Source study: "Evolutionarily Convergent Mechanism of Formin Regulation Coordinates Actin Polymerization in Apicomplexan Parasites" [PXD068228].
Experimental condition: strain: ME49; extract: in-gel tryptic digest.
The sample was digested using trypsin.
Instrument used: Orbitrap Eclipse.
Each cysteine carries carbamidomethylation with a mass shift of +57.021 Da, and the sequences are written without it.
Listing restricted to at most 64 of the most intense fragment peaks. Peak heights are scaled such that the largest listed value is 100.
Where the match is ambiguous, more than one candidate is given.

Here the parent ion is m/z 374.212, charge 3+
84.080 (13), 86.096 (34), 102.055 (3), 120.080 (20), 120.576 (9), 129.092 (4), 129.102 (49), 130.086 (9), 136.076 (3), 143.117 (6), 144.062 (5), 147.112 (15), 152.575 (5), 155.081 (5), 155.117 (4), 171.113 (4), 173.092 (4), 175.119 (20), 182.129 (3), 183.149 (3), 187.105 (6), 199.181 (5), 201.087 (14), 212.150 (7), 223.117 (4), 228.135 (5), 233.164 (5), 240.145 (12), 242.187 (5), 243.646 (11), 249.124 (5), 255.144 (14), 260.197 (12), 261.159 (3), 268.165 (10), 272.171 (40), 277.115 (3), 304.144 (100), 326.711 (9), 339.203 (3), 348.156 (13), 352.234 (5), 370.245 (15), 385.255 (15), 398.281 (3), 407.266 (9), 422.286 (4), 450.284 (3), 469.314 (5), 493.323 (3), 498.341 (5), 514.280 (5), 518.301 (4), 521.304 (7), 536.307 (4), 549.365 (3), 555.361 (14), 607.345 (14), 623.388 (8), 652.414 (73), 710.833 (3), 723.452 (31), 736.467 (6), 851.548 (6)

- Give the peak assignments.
  147.11 y1 +K; 260.20 y2 +L; 407.27 y3 +F; 536.31 y4 +E; 607.35 y5 +A; 304.14 b2 +RM[Oxidation]; 152.58 b2(2+); 514.28 b4 +PL; 129.10 y1-H2O; 130.09 y1-NH3; 242.19 y2-H2O; 518.30 y4-H2O; 240.15 b2-CH4SO; 144.06 b2-NH3(2+); 450.28 b4-CH4SO; 348.16 int(AEF); 84.08 K-NH3 immonium; 86.10 L/I immonium; 102.06 E immonium; 120.08 F immonium

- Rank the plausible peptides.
  RM[Oxidation]PLAEFLK
Probability correct: 0.99

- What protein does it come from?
  Peptidase M16 family potein, putative (TGME49_236210, A0A125YS93), residues 452 to 460.